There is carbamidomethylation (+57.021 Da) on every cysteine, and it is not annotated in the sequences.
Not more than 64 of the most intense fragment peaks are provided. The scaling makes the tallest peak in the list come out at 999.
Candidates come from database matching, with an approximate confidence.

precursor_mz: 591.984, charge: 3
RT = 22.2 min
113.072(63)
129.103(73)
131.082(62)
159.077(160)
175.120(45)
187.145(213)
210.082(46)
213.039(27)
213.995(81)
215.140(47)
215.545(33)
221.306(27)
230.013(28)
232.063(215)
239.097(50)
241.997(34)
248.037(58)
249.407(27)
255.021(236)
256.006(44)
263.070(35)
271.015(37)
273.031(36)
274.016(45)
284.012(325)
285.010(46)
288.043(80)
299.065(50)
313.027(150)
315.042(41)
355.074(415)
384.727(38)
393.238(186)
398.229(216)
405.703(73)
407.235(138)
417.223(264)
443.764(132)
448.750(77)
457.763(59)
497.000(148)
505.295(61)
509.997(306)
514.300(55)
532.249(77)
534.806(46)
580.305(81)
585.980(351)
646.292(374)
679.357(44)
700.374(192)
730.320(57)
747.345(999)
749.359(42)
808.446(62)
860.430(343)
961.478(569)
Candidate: GTGNKNKITITNDQNR (0.99)
Modified residues: none | Elemental formula: C71H124N26O27 | Matched intensity: 57% | Bond coverage: 9 of 15 | Protein match: Endoplasmic reticulum chaperone BiP (HSPA5, P11021) | Protein positions: 517-532 | Residues the ladder does not order: G1-T2, G3-K7, Q14-N15
Matched peaks: 131.082 is a2; 159.077 is b2; 175.120 is y1; 187.145 is int(IT-CO); 215.140 is int(IT); 398.229 is b8-H2O++; 407.235 is b8++; 417.223 is y3; 448.750 is b9-H2O++; 457.763 is b9++; 505.295 is b10-H2O++; 514.300 is b10++; 532.249 is y4; 585.980 is prec-H2O+++; 646.292 is y5; 679.357 is b13++; 700.374 is b7; 730.320 is y6-NH3; 747.345 is y6; 808.446 is y14++; 860.430 is y7; 961.478 is y8

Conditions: Species of origin: Homo sapiens. Proteolysis was carried out with trypsin. Fragment ions were generated by HCD.